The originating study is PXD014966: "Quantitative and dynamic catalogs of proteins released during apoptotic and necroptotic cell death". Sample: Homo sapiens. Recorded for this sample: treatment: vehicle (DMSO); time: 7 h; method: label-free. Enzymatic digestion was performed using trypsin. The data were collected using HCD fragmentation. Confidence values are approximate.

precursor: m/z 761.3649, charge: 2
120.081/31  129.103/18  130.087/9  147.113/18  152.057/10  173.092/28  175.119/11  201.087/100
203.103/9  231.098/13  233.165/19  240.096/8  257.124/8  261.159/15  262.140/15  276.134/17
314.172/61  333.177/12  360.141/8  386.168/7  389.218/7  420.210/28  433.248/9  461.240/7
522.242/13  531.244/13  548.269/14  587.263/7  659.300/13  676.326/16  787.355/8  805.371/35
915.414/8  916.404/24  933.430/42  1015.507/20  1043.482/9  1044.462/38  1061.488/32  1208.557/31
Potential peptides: {"AELFQQEQQSADK": "secure"}
Formula: C64H100N18O25 | Calculated monoisotopic mass: 1520.7107 Da | Error: +3.0 ppm | Matched intensity: 89% | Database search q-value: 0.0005 | Taxon: Homo sapiens | Residues whose order the peaks leave open: A1-E2
Fragment assignments:
147.113 y1
262.140 y2
333.177 y3
420.210 y4
548.269 y5
676.326 y6
805.371 y7
933.430 y8
1061.488 y9
531.244 y9++
1208.557 y10
201.087 b2
314.172 b3
461.240 b4
129.103 y1-H2O
130.087 y1-NH3
659.300 y6-NH3
787.355 y7-H2O
915.414 y8-H2O
916.404 y8-NH3
1043.482 y9-H2O
1044.462 y9-NH3
522.242 y9-H2O++
173.092 a2
433.248 a4
233.165 int. LF-CO
257.124 int. QQ
261.159 int. LF
276.134 int. FQ
386.168 int. QQE
389.218 int. LFQ
120.081 immonium F